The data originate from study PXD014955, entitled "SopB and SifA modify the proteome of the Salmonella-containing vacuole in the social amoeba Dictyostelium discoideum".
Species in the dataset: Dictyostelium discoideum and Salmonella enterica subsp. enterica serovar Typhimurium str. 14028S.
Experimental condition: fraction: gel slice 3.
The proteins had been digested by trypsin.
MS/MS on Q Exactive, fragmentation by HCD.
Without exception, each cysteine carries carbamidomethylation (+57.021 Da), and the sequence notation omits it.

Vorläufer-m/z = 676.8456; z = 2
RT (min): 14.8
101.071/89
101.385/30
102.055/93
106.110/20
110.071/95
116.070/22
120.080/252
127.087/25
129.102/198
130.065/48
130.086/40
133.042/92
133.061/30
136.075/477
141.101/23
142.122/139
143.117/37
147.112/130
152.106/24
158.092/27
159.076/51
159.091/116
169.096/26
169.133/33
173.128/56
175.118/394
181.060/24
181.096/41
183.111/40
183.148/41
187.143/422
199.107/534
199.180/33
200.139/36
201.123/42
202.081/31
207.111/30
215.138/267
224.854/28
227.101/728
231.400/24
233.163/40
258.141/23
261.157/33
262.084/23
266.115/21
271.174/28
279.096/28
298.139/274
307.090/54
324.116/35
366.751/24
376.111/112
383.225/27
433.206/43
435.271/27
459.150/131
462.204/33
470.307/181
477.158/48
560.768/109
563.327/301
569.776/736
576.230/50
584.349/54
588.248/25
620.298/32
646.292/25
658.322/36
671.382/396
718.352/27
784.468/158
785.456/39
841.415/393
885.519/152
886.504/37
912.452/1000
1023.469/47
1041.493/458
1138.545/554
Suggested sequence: ITPEAYDQFIR
Probability correct: 99%
Could also be: none in contention
PTMs: none; Formula: C62H93N15O19; Mass error: -0.4 ppm; Intensity explained: 69%; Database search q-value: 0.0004; Source protein: 5-methyltetrahydropteroyltriglutamate--homocysteine methyltransferase (metE, Q54X49); Residues: 519-529; Observed mass: 1351.677 Da; Stretches of unproven order: Y6-D7, F9-I10
Fragment annotation:
101.07	Q immonium
102.06	E immonium
120.08	F immonium
136.08	Y immonium
158.09	y1-NH3
175.12	y1
181.10	internal TP-H2O
187.14	a2
199.11	internal TP
215.14	b2
227.10	internal PE
233.16	internal FI-CO
261.16	internal FI
271.17	y2-NH3
279.10	internal YD
298.14	internal PEA
435.27	y3
560.77	y9-H2O 2+
563.33	y4
569.78	y9 2+
576.23	internal PEAYD
620.30	y10 2+
841.42	y6
912.45	y7
1041.49	y8
1138.55	y9